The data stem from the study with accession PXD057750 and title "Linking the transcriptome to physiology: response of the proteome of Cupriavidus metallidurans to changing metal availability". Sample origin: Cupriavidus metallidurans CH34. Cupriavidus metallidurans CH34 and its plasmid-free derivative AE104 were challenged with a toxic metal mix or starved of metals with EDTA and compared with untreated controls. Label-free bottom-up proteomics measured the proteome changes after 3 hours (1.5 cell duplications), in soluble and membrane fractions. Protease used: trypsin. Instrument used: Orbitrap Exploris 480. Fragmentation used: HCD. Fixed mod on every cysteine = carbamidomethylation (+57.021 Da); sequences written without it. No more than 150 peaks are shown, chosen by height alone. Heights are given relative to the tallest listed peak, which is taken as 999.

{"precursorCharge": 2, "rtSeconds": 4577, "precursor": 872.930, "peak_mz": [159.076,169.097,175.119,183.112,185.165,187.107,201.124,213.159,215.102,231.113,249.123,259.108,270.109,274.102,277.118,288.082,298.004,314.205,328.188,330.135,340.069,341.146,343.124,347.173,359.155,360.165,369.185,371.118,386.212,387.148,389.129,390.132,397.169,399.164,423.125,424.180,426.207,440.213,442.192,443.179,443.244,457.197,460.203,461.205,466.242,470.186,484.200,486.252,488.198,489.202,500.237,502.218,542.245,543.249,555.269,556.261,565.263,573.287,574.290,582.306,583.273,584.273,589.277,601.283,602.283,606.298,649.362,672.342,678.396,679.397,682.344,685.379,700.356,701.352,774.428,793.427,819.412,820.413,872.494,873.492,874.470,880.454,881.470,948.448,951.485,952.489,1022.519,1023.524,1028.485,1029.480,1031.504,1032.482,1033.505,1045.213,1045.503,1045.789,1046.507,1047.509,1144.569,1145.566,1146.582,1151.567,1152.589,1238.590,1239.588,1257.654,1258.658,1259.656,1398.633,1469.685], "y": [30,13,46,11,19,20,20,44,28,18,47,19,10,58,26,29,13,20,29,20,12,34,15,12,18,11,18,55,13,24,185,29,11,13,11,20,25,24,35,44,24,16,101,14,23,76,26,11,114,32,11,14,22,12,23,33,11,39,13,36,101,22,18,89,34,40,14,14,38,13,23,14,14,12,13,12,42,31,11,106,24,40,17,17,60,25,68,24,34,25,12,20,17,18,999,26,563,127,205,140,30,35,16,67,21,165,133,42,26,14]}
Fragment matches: y1 (175.119); y3 (386.212); y5 (606.298); y7 (819.412); y8 (948.448); y9 (1045.503); y10 (1144.569); y11 (1257.654); b2 (159.076); b3 (274.102); b4 (389.129); b5 (488.198); b6 (601.283); b7 (700.356); y3-NH3 (369.185); y4-NH3 (426.207); y5-NH3 (589.277); y9-NH3 (1028.485); b4-H2O (371.118); b5-H2O (470.186); b6-H2O (583.273); b7-H2O (682.344); a5 (460.203); a6 (573.287); int. VL-CO (185.165); int. DV-CO (187.107); int. VL (213.159); int. DV (215.102); int. GDD (288.082); int. DVL (328.188); int. PEN (341.146); int. GDDV (387.148); int. VPEN (440.213); b4+i (390.132); a5+i (461.205); b5+i (489.202); a6+i (574.290); b6-H2O+i (584.273); b6+i (602.283); y7+i (820.413); y9-NH3+i (1029.480); y9+i (1046.507); y9+2i (1047.509); y10+i (1145.566); y11+i (1258.658); y11+2i (1259.656)
Putative IDs: {"TGDDVLVPENVYGPNR": "near certain, 99%"}
Mods: none; Chemical formula: C75H117N21O27; Calculated mass: 1743.8428 Da; Explained intensity: 73%; Bonds covered: 11 of 15; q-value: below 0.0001; Precursor neutral mass: 1743.845 Da
Probable co-eluting peptide: EFACSEAASDVIYGAR/2 at m/z 873.39, with b2 (277.118); y4 (466.242); y6 (678.396); y8 (880.454); y9 (951.485); y10 (1022.519); y11 (1151.567); y12 (1238.590); y13 (1398.633)